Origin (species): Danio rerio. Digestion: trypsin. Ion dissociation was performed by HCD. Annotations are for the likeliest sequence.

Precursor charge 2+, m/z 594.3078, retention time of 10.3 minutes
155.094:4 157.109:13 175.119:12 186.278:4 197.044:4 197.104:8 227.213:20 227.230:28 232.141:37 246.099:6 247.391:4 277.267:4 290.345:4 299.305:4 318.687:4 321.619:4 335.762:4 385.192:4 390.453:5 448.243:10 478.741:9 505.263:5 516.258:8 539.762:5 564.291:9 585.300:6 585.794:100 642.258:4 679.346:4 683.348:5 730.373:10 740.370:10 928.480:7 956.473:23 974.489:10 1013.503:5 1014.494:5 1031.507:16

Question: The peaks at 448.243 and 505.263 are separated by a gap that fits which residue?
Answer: A residue mass of 57.021, that of glycine (G), matches the observed gap of 57.020.

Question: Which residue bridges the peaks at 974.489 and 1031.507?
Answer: The gap equals 57.018 and corresponds to glycine (G), which has a residue mass of 57.021.

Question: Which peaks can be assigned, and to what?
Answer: y1-H2O at 157.11, y1 at 175.12, b2-NH3 at 197.10, y2 at 232.14, b4 at 448.24, b10^2 at 478.74, b5 at 505.26, y11^2 at 516.26, prec-H2O^2 at 585.30, prec-NH3^2 at 585.79, y7 at 683.35, b8 at 730.37, y8 at 740.37, a10 at 928.48, b10 at 956.47, y10 at 974.49, b11 at 1013.50, y11-NH3 at 1014.49, y11 at 1031.51

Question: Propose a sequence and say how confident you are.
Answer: RGPHGPAGPEGR
How sure: firm, 99%

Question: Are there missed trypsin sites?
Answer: The enzyme failed to cut after R1, giving a count of 1.

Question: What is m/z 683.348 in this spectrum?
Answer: That peak, m/z 683.348, is y7: the last 7 residues (PAGPEGR), charge 1+.